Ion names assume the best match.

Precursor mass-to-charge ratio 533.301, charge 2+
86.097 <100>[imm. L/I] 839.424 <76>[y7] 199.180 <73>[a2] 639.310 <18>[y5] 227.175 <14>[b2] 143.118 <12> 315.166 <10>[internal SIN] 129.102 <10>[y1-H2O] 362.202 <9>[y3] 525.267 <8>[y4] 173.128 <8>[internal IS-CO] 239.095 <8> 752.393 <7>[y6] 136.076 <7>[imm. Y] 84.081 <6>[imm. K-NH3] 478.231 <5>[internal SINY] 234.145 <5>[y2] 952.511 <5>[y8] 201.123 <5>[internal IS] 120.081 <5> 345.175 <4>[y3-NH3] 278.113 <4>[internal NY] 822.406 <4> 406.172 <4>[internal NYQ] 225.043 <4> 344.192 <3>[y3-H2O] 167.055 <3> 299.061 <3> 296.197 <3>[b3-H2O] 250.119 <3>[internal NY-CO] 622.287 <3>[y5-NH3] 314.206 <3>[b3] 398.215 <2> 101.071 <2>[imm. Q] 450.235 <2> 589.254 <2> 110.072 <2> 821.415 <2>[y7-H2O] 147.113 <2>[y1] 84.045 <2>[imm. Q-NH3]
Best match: LISINYQSK
Chance of being right: 0.99
Also possible: none close
Modified residues: none
Chemical formula: C48H80N12O15
Theoretical neutral mass: 1064.5866 Da
Bonds covered: 8 of 8
Organism: Flavobacterium johnsoniae
Measured neutral mass: 1064.587 Da
Residues the ladder does not order: none

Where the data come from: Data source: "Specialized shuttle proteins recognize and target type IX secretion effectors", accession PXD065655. The sample was prepared from Flavobacterium johnsoniae. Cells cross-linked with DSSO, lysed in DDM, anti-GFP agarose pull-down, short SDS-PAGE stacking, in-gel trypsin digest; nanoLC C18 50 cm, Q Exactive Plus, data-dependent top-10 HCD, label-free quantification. Experimental condition: strain: CJ1827 (streptomycin-resistant derivative of ATCC 17061); material: cell lysate; medium: Casitone Yeast Extract (CYE); extract: anti-GFP co-immunoprecipitation after DSSO cross-linking. Digestion protease: trypsin. Source instrument: Q Exactive Plus. Note that fragments of known charge are reported as if singly charged.